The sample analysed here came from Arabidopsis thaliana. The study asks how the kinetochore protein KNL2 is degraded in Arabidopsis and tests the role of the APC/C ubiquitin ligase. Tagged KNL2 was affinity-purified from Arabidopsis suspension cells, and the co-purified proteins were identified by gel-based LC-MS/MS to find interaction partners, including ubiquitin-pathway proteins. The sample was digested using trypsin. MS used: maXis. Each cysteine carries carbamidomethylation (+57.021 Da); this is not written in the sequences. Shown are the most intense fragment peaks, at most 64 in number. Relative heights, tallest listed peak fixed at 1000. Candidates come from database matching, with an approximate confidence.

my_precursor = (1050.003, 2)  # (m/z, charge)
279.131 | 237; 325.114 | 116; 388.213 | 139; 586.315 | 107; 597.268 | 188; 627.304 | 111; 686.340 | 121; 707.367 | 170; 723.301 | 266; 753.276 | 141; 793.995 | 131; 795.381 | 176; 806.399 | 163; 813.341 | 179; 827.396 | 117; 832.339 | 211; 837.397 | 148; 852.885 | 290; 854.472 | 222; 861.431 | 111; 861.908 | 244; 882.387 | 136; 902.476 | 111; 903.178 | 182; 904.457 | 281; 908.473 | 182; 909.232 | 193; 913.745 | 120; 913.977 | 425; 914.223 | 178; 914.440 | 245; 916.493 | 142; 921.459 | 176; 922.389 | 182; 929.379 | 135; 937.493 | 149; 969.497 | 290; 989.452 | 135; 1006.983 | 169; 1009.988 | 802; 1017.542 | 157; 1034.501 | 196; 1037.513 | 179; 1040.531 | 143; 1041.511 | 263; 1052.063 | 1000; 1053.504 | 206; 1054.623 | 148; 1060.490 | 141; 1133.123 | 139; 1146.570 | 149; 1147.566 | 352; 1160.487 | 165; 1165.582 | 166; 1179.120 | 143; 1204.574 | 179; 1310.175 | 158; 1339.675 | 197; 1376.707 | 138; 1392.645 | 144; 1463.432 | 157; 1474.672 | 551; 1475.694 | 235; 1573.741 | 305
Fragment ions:
ion	m/z
y(7)	854.472
y(8)	969.497
y(9)	1040.531
y(12)	1339.675
b(5)	597.268
b(8)-NH3	929.379
parent-NH3^2	1041.511
Potential peptides:
#1 AFNTYYDALADLLQSEHK	0.90
Modified residues: none; Molecular formula: C95H139N23O31; Monoisotopic mass: 2098.0007 Da; Share of listed intensity explained: 11%; Measured neutral mass: 2097.991 Da